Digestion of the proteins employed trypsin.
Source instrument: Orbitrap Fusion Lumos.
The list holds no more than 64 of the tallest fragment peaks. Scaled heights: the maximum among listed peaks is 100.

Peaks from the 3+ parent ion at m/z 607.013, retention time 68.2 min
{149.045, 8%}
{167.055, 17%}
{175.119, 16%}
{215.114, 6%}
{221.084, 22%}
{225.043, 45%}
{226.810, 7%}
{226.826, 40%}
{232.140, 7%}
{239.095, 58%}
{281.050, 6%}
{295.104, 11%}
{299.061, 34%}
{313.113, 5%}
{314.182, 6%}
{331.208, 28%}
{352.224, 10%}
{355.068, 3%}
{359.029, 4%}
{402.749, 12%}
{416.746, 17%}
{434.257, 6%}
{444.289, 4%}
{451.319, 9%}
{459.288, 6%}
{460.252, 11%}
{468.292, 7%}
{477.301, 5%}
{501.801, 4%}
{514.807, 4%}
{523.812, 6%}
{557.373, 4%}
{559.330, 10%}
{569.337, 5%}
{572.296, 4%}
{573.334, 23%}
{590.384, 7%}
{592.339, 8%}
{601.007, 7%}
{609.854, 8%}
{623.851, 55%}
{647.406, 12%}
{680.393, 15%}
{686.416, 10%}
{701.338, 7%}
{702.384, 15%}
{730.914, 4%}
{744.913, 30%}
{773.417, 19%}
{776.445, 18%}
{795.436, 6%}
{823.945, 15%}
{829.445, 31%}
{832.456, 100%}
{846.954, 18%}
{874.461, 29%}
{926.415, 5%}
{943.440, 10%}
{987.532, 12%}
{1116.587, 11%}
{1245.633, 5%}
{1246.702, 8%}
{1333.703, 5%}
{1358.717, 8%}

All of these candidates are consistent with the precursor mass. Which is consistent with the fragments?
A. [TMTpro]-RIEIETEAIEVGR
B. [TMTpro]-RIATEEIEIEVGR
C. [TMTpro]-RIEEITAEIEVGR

C, peptide [TMTpro]-RIEEITAEIEVGR. The counts of b and y ions that match are 16 for A, 13 for B and 19 for C.

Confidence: 99%
Peak annotations:
y1 +R 175.119
y2 +G 232.140
y3 +V 331.208
y4 +E 460.252
y5 +I 573.334
y6 +E 702.384
y7 +A 773.417
y8 +T 874.461
y10 +EI 1116.587
y11 +E 1245.633
y12 +I 1358.717
b3(2+) +[TMTpro]-RIE 352.224
b4(2+) +E 416.746
b6(2+) +IT 523.812
b7(2+) +A 559.330
b8 +E 1246.702
b8(2+) 623.851
b9(2+) +I 680.393
b10(2+) +E 744.913
y2-NH3 215.114
y3-NH3 314.182
b2-NH3 557.373
b3-NH3 686.416
b6-H2O(2+) 514.807
prec-H2O(3+) 601.007